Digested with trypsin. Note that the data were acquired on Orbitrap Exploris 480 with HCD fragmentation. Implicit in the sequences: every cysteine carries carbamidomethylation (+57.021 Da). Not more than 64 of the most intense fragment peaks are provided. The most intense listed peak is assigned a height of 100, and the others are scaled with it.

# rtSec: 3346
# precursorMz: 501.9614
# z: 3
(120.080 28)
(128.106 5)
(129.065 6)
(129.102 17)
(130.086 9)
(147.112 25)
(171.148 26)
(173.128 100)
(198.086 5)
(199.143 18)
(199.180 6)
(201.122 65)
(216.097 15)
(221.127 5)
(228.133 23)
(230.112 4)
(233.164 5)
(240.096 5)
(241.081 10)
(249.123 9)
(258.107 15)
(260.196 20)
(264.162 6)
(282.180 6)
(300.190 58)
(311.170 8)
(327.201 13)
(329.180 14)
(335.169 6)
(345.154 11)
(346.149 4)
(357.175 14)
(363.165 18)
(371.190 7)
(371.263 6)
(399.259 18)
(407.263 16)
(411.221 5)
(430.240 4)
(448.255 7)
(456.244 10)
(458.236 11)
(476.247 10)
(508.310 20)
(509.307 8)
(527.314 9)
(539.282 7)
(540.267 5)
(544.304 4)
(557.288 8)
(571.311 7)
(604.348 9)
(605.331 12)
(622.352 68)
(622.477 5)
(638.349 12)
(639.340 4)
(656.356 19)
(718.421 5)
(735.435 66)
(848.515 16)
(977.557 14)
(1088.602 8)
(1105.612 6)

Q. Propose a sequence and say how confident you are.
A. TVVVQELINTFIK - 99%

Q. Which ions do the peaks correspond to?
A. 173.128 is a2 | 622.352 is y5 | 735.435 is y6 | 201.122 is b2 | 300.190 is b3 | 120.080 is Imm-F | 171.148 is int VV-CO | 147.112 is y1 | 228.133 is int VQ | 508.310 is y4 | 260.196 is y2 | 656.356 is b6 | 199.143 is int VV | 363.165 is int NTF | 399.259 is b4 | 129.102 is y1-H2O | 848.515 is y7 | 407.263 is y3 | 258.107 is int QE | 216.097 is int NT | 357.175 is int VQE | 977.557 is y8 | 329.180 is int INT | 327.201 is int VVQ | 605.331 is y5-NH3 | 638.349 is b6-H2O | 345.154 is int NTF-H2O | 456.244 is int VVQE | 476.247 is int INTF | 130.086 is y1-NH3 | 527.314 is b5 | 249.123 is int TF | 604.348 is y5-H2O | 311.170 is int INT-H2O | 509.307 is b5-H2O | 1088.602 is y9-NH3 | 371.190 is int QEL | 1105.612 is y9 | 282.180 is b3-H2O | 371.263 is a4 | 221.127 is int TF-CO | 198.086 is int NT-H2O | 240.096 is int QE-H2O | 230.112 is int QE-CO | 639.340 is b6-NH3 | 544.304 is y9-H2O²⁺

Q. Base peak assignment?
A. The ion observed at m/z 173.128 is a2. It represents the first 2 residues (TV), charge 1+, minus CO.

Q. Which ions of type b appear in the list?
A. b2, b3, b4, b5 and b6.